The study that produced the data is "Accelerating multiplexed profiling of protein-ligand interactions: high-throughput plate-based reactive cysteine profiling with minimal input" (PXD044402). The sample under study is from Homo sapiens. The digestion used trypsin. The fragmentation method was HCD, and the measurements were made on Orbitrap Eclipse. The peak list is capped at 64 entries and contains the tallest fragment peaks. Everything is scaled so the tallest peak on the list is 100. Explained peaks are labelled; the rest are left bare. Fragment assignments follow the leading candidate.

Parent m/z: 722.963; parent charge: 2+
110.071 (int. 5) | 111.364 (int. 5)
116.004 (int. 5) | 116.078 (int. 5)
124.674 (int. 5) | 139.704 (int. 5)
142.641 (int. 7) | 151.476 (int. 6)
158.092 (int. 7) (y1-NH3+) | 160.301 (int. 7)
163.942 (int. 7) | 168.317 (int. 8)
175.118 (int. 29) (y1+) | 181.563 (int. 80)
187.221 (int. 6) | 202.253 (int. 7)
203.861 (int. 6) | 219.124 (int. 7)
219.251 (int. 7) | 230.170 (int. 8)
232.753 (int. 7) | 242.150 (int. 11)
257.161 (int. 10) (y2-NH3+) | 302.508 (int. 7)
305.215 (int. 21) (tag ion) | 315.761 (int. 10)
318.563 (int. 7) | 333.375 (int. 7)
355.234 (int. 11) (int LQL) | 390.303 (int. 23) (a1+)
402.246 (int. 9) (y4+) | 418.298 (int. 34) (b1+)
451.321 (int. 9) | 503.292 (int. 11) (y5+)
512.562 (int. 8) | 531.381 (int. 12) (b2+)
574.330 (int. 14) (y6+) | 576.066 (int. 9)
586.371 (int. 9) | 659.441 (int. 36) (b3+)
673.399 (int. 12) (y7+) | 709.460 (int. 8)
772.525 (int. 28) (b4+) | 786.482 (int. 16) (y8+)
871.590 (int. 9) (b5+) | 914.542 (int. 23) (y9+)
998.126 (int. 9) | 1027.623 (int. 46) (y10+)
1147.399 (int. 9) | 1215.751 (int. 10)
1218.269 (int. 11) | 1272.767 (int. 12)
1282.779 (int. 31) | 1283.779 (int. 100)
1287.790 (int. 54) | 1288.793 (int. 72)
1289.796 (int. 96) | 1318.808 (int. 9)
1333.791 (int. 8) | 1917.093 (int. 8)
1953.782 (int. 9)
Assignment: [TMTpro]-ILQLVATGAVR 0.99
Explained intensity: 33%
Bond coverage: 8 of 10
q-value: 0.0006
Protein match: Glutamine--tRNA ligase (QARS1, P47897)
Residues: 499-509
Species: Homo sapiens